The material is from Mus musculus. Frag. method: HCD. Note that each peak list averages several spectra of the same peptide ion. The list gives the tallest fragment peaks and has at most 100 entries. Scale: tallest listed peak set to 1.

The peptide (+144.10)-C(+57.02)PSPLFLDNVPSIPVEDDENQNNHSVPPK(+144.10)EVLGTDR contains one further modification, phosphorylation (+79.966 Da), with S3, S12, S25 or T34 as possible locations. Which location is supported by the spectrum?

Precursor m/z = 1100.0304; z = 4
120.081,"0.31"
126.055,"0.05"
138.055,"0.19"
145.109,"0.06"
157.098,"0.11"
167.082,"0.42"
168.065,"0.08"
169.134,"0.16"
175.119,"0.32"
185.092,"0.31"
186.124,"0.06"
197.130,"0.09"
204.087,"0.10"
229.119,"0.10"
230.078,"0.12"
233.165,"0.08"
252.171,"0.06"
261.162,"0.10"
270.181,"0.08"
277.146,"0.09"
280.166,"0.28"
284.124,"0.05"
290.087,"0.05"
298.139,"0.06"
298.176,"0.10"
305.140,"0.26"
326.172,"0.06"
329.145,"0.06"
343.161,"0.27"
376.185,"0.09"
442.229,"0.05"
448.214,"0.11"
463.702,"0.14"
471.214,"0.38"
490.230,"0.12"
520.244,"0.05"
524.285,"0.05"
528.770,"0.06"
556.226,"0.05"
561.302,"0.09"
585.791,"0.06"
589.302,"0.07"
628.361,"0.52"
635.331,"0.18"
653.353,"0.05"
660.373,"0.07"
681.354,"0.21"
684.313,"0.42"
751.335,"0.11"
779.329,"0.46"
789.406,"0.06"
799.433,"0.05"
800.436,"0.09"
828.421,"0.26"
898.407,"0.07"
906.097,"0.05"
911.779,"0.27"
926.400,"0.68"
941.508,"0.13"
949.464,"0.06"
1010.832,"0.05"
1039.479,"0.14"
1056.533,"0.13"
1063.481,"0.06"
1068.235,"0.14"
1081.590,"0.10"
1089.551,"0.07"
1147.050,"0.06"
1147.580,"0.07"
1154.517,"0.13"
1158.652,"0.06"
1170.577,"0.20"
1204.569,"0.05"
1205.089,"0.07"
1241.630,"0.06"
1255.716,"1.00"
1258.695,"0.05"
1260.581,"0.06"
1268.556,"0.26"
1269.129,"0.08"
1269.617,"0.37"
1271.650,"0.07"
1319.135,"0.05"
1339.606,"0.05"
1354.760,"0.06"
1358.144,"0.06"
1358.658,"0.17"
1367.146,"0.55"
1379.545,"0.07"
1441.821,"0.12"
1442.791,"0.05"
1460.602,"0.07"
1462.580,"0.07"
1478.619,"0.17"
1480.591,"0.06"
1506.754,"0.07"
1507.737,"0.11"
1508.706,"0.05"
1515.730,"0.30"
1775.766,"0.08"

S3 carries the modification: (+144.10)-C(+57.02)PS(+79.97)PLFLDNVPSIPVEDDENQNNHSVPPK(+144.10)EVLGTDR. Take b5+ at 779.329, b6+ at 926.400 and y26++ at 1515.730: this evidence fits S3 and not S12. Agreement with b5+ at 779.329, b6+ at 926.400 and y23++ at 1367.146 is found for S3 but not for S25. Agreement with b6+ at 926.400, y10+ at 1255.716 and y23++ at 1367.146 is found for S3 but not for T34.

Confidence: confident
Identified fragments:
mz,ion
120.081,Imm-F
145.109,intact tag
157.098,internal PS-CO
167.082,internal PS-H2O
169.134,internal VP-CO
175.119,y1+
185.092,internal PS
197.130,internal VP
229.119,internal LD
230.078,internal DN
233.165,internal LF-CO
261.162,internal LF
270.181,internal VLG
277.146,a1+
280.166,internal PSI-H2O
298.176,internal PSI
305.140,b1+
326.172,internal PVE
329.145,internal DNV
343.161,internal LDN
376.185,internal FLD
442.229,internal LDNV
448.214,y4+
471.214,b3-H3PO4+
490.230,internal FLDN
556.226,internal PVEDD
561.302,y5+
628.361,y10++
660.373,y6+
681.354,b5-H3PO4+
751.335,a5+
779.329,b5+
789.406,y7+
828.421,b6-H3PO4+
898.407,a6+
911.779,y23+++
926.400,b6+
941.508,b7-H3PO4+
949.464,y24+++
1010.832,y26+++
1039.479,b7+
1056.533,b8-H3PO4+
1089.551,y18++
1147.050,y19++
1154.517,b8+
1158.652,y9+
1170.577,b9-H3PO4+
1204.569,y20++
1205.089,y20++ 13C
1255.716,y10+
1260.581,y21-NH3++
1268.556,b9+
1269.129,y21++
1269.617,b10-H3PO4+
1354.760,y11+
1358.144,y23-H2O++
1358.658,y23-NH3++
1367.146,y23++
1441.821,y12+
1478.619,b24++
1506.754,y26-H2O++
1515.730,y26++